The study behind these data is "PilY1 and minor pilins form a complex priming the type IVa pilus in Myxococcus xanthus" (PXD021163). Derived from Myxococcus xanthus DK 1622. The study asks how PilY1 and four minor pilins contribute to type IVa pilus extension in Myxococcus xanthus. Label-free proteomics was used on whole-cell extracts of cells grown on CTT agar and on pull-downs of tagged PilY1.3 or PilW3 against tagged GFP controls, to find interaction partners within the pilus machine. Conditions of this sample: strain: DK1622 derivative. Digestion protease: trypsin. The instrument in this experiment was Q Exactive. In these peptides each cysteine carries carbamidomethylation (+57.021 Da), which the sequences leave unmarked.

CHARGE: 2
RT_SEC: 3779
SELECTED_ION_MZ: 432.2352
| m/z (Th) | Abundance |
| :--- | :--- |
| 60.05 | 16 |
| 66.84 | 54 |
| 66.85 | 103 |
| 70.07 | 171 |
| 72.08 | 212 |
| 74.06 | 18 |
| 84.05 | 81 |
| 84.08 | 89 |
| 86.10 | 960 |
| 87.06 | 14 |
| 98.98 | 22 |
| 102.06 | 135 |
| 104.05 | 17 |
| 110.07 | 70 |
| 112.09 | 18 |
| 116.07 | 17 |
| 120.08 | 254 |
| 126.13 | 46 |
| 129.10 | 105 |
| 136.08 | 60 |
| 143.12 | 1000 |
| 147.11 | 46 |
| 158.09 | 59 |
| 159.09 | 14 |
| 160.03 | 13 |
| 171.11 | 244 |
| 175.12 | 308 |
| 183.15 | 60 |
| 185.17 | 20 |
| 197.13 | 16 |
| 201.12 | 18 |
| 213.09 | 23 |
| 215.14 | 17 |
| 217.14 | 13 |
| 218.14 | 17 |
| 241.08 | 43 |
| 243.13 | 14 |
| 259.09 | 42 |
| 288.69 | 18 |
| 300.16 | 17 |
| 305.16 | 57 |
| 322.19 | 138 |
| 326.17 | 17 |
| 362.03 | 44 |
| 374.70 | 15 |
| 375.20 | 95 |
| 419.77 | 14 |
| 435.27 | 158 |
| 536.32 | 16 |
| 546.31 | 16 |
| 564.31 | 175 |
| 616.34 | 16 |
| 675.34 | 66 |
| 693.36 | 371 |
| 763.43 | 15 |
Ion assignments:
- y1 +R, 175.12
- y2 +F, 322.19
- y3 +L, 435.27
- y4 +E, 564.31
- y5 +E, 693.36
- b2 +GL, 171.11
- b3 +E, 300.16
- y1-NH3, 158.09
- y2-NH3, 305.16
- y4-H2O, 546.31
- y5-H2O, 675.34
- a2, 143.12
- int LE-CO, 215.14
- int EE-H2O, 241.08
- int LE, 243.13
- int EE, 259.09
- immonium E-H2O, 84.05
- immonium L/I, 86.10
- immonium E, 102.06
- immonium R-NH3, 112.09
- immonium F, 120.08
Possible sequences: {"GLEELFR": 0.99}
PTMs: none
Elemental formula: C39H62N10O12
Calculated monoisotopic mass: 862.4549 Da
Error: +1.1 ppm
Intensity explained: 73%
Backbone bonds with an ion: 5 of 6
Organism: Myxococcus xanthus
Measured neutral mass: 862.456 Da